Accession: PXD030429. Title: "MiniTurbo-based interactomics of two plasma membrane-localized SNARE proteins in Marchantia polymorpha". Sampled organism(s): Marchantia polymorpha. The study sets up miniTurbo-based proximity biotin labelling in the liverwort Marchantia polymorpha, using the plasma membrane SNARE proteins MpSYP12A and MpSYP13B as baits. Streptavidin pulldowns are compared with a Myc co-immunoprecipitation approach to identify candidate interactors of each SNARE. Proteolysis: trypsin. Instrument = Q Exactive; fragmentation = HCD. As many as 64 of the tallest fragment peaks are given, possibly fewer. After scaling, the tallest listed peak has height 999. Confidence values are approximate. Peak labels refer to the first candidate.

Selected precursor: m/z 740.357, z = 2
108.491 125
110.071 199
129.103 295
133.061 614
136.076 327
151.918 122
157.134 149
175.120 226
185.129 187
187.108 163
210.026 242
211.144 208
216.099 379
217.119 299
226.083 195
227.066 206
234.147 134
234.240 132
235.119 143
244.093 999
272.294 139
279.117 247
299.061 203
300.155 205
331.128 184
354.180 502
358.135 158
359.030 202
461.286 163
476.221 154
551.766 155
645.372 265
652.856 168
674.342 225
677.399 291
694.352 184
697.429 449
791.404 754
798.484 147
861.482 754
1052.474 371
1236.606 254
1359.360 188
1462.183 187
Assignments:
y2+ +PT 217.119
y3+ +H 354.180
y6+ +PLL 677.399
y8+ +PS 861.482
y12+ 1236.606
b2+ +DQ 244.093
b3+ +S 331.128
y13-NH3++ 674.342
b2-H2O+ 226.083
b2-NH3+ 227.066
a2+ 216.099
internal PLLH 461.286
internal PSPLLH 645.372
immonium H 110.071
Sequence: DQSNSSPSPLLHPT (prob. 0.85)
Molecular formula: C62H98N18O24
Monoisotopic mass: 1478.7001 Da
Explained intensity: 41%
Bonds covered: 6 of 13
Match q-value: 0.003
Stretches of unproven order: D1-Q2, N4-S6, P7-S8, P9-L11, P13-T14